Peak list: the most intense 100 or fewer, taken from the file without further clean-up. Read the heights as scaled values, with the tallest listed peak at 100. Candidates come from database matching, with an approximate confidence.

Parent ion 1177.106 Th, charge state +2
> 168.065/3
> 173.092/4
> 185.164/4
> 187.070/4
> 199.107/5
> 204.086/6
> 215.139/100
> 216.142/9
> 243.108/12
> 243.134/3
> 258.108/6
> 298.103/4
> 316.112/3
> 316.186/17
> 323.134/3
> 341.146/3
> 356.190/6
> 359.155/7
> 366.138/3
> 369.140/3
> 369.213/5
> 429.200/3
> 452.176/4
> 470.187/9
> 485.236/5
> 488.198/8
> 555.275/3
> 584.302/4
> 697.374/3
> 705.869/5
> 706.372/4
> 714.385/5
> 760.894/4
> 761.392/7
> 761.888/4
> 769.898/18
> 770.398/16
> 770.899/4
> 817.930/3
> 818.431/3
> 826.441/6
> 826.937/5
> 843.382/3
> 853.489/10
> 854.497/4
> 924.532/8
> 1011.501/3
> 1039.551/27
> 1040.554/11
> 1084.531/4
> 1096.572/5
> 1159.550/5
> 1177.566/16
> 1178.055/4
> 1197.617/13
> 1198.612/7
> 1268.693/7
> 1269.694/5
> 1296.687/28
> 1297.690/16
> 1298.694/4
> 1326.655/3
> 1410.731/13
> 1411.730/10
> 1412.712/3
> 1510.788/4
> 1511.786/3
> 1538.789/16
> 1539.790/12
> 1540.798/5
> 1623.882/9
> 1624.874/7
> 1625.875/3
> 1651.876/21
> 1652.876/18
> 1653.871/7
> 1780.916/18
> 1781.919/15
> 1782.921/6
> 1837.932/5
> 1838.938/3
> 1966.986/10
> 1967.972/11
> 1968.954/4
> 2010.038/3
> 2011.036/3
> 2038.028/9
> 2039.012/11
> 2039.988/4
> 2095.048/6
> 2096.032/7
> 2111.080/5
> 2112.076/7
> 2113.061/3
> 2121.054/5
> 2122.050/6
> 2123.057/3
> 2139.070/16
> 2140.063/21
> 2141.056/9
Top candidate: VLNQELRADGTVNQIEGEATPV (high, 99%)
Elemental formula: C99H165N29O37
Calculated mass: 2352.1921 Da
Cleavages seen: 15 of 21
Protein: Apolipoprotein D (APOD, P05090)
Precursor neutral mass: 2352.197 Da
Matched peaks:
mz,ion
215.14,y2
316.19,y3
584.30,b5
853.49,b7
924.53,b8
1039.55,b9
1096.57,b10
1197.62,b11
1296.69,b12
1410.73,b13
705.87,b13(2+)
1538.79,b14
769.90,b14(2+)
1651.88,b15
826.44,b15(2+)
1780.92,b16
1837.93,b17
1966.99,b18
2038.03,b19
2139.07,b20
369.21,y4-H2O
555.28,y6-H2O
760.89,b14-H2O(2+)
761.39,b14-NH3(2+)
817.93,b15-NH3(2+)
2121.05,b20-H2O
185.16,a2
1268.69,a12
1510.79,a14
1623.88,a15
2111.08,a20
173.09,internal-AT
187.07,internal-AD
199.11,internal-TP
243.11,internal-NQ
243.13,internal-EL
258.11,internal-QE
298.10,internal-EGE-H2O
316.11,internal-EGE
356.19,internal-LNQ
359.16,internal-GEAT
429.20,internal-IEGE
485.24,internal-LNQE
216.14,y2 13C
706.37,b13(2+) 13C
761.89,b14-NH3(2+) 13C
770.40,b14(2+) 13C
770.90,b14(2+) 13C2
818.43,b15-NH3(2+) 13C
826.94,b15(2+) 13C
854.50,b7 13C
1040.55,b9 13C
1198.61,b11 13C
1269.69,a12 13C
1297.69,b12 13C
1298.69,b12 13C2
1411.73,b13 13C
1511.79,a14 13C
1539.79,b14 13C
1540.80,b14 13C2
1624.87,a15 13C
1625.88,a15 13C2
1652.88,b15 13C
1653.87,b15 13C2
1781.92,b16 13C
1782.92,b16 13C2
1838.94,b17 13C
2112.08,a20 13C
2122.05,b20-H2O 13C
2123.06,b20-H2O 13C2
2140.06,b20 13C
2141.06,b20 13C2

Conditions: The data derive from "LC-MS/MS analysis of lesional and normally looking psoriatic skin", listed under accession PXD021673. The sample originates from Homo sapiens. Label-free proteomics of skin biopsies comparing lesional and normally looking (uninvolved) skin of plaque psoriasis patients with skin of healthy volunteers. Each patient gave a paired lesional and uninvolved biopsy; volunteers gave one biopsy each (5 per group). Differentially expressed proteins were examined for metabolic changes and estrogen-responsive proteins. The sample: material: healthy skin; clinical group: healthy volunteer. Enzyme used for proteolysis: trypsin. Acquired on Q Exactive with HCD.